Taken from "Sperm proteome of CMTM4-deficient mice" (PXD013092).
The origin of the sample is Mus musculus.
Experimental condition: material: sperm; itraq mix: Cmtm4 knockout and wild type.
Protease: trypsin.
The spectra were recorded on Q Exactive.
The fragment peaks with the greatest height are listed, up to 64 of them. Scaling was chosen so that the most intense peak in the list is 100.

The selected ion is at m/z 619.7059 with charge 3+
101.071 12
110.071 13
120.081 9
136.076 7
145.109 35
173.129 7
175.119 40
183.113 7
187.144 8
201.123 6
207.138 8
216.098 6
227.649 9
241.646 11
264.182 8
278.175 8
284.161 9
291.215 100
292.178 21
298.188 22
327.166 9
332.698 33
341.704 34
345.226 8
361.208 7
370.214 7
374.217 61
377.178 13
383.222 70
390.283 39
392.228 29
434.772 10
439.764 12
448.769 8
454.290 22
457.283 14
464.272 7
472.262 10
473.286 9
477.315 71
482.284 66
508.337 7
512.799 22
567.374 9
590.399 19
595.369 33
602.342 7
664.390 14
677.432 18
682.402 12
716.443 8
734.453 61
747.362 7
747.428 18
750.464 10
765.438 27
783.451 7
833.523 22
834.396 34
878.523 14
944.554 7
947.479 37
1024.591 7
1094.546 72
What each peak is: Q immonium at 101.07, H immonium at 110.07, tag ion at 145.11, int LS-CO at 173.13, int LS-H2O at 183.11, int LS at 201.12, b3++ at 241.65, y1 at 291.22, b4++ at 298.19, b5-H2O++ at 332.70, b5++ at 341.70, b2 at 345.23, b6-H2O++ at 383.22, y2 at 390.28, b6++ at 392.23, b7-H2O++ at 439.76, b7++ at 448.77, a3 at 454.29, b3-H2O at 464.27, y3 at 477.32, b3 at 482.28, b8++ at 512.80, a4 at 567.37, y4 at 590.40, b4 at 595.37, b5-H2O at 664.39, y5 at 677.43, b5 at 682.40, y6-H2O at 716.44, y6 at 734.45, b6-H2O at 765.44, b6 at 783.45, y7 at 833.52, b7-H2O at 878.52, y8-NH3 at 944.55, b8 at 1024.59
ID: [iTRAQ4plex]-VTHLSTLQVGSLSVK[iTRAQ4plex] (secure, 99%)
Molecular formula: C77[13C]6H145N21[15N]2O24 | Monoisotopic mass: 1856.0975 Da | Precursor error: -0.9 ppm | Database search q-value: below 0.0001 | Source protein: Hydroxyacylglutathione hydrolase, mitochondrial (Hagh, Q99KB8) | Neutral mass: 1856.096 Da | Order not fixed by the main ion series: V1-T2